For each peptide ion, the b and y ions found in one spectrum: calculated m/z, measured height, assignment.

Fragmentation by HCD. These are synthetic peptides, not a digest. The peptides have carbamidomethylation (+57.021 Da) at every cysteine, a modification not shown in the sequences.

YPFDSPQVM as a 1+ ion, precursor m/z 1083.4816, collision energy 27
[150.06,2%] <y1+>
[249.13,1%] <y2+>
[261.12,11%] <b2+>
[377.19,6%] <y3+>
[408.19,6%] <b3+>
[474.24,100%] <y4+>
[523.22,27%] <b4+>
[561.27,22%] <y5+>
[610.25,56%] <b5+>
[676.30,3%] <y6+>
[707.30,5%] <b6+>
[823.37,2%] <y7+>
[835.36,36%] <b7+>
[920.42,24%] <y8+>
[934.43,57%] <b8+>

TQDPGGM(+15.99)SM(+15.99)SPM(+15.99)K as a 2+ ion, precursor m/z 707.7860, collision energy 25
[230.11,55%] <b2+>
[345.14,83%] <b3+>
[391.20,12%] <y3+>
[535.72,100%] <y10++>
[593.23,65%] <y11++>
[625.27,4%] <y5+>
[712.30,4%] <y6+>
[916.36,4%] <y8+>
[973.38,11%] <y9+>
[1024.37,5%] <b10+>
[1070.43,87%] <y10+>
[1185.46,40%] <y11+>

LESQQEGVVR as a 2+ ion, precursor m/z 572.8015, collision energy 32
[175.12,15%] <y1+>
[243.13,47%] <b2+>
[274.19,15%] <y2+>
[408.22,9%] <y7++>
[430.28,23%] <y4+>
[559.32,30%] <y5+>
[687.38,32%] <y6+>
[815.44,13%] <y7+>
[902.47,100%] <y8+>
[1031.51,17%] <y9+>

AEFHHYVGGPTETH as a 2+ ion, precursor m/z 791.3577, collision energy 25
[156.08,100%] <y1+>
[201.09,4%] <b2+>
[257.12,64%] <y2+>
[386.17,11%] <y3+>
[485.21,44%] <b4+>
[487.21,2%] <y4+>
[549.25,14%] <y10++>
[584.27,13%] <y5+>
[598.78,6%] <b11++>
[617.78,38%] <y11++>
[622.27,42%] <b5+>
[641.29,18%] <y6+>
[663.30,13%] <b12++>
[691.32,64%] <y12++>
[698.31,64%] <y7+>
[713.82,21%] <b13++>
[755.84,4%] <y13++>
[785.34,45%] <b6+>
[797.38,42%] <y8+>
[884.40,56%] <b7+>
[941.43,14%] <b8+>
[960.44,49%] <y9+>
[998.45,14%] <b9+>
[1097.50,54%] <y10+>
[1196.55,5%] <b11+>
[1234.56,4%] <y11+>
[1325.59,27%] <b12+>
[1381.63,2%] <y12+>
[1426.64,30%] <b13+>

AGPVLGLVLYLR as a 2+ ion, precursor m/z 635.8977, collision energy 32
[129.07,1%] <b2+>
[175.12,6%] <y1+>
[226.12,12%] <b3+>
[288.20,3%] <y2+>
[325.19,16%] <b4+>
[438.27,10%] <b5+>
[451.27,7%] <y3+>
[495.29,3%] <b6+>
[564.35,11%] <y4+>
[571.87,9%] <y10++>
[600.38,1%] <y11++>
[608.38,2%] <b7+>
[663.42,16%] <y5+>
[707.45,1%] <b8+>
[776.50,12%] <y6+>
[820.53,1%] <b9+>
[833.52,100%] <y7+>
[946.61,63%] <y8+>
[1045.68,9%] <y9+>
[1142.73,1%] <y10+>

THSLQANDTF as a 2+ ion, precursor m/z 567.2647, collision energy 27
[166.09,99%] <y1+>
[239.11,41%] <b2+>
[267.13,59%] <y2+>
[284.15,5%] <b5++>
[319.67,6%] <b6++>
[326.15,13%] <b3+>
[376.69,6%] <b7++>
[382.16,6%] <y3+>
[434.20,34%] <b8++>
[439.23,19%] <b4+>
[484.73,77%] <b9++>
[496.20,4%] <y4+>
[567.29,100%] <b5+>
[638.33,51%] <b6+>
[695.30,3%] <y6+>
[752.37,43%] <b7+>
[867.40,96%] <b8+>
[968.44,58%] <b9+>

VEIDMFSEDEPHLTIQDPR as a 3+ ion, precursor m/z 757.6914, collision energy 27
[175.12,6%] <y1+>
[229.12,49%] <b2+>
[272.17,100%] <y2+>
[342.20,4%] <b3+>
[457.23,7%] <b4+>
[515.26,2%] <y4+>
[538.80,4%] <y9++>
[588.27,1%] <b5+>
[628.34,2%] <y5+>
[660.83,4%] <y11++>
[725.35,2%] <y12++>
[729.39,7%] <y6+>
[768.87,11%] <y13++>
[842.40,13%] <y14++>
[907.92,6%] <y15++>
[965.44,11%] <y16++>
[1021.98,13%] <y17++>
[1076.58,5%] <y9+>